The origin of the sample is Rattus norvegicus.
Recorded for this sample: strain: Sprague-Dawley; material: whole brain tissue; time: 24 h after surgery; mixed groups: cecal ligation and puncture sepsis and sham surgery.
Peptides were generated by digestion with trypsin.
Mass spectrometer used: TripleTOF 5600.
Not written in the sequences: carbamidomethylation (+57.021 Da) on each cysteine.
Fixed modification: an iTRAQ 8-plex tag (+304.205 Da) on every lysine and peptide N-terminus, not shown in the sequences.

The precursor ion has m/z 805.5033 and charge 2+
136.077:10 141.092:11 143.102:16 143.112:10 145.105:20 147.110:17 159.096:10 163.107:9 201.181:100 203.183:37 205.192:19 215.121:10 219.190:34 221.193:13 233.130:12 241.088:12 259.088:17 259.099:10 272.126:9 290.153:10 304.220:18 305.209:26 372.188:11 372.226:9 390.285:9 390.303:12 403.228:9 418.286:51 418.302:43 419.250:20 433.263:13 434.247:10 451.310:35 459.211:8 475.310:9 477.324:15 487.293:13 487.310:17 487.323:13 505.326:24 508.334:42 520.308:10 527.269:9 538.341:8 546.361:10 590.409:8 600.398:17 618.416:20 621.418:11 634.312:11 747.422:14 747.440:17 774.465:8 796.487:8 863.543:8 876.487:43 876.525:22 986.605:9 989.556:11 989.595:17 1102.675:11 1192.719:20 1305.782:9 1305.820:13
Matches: {"LSLEELLGK": 0.99}
Error: +0.5 ppm | Matched intensity: 35% | Cleavages seen: 8 of 8 | Neutral mass: 1608.992 Da
Peak identities: tag ion (305.209) | a1 (390.303) | b1 (418.302) | y1 (451.310) | a2 (477.324) | b2-18 (487.323) | b2 (505.326) | y2 (508.334) | a3 (590.409) | b3-18 (600.398) | b3 (618.416) | y3 (621.418) | b4 (747.440) | precursor-18^2 (796.487) | y5 (863.543) | b5 (876.487) | b6 (989.595) | b7 (1102.675) | y8 (1192.719)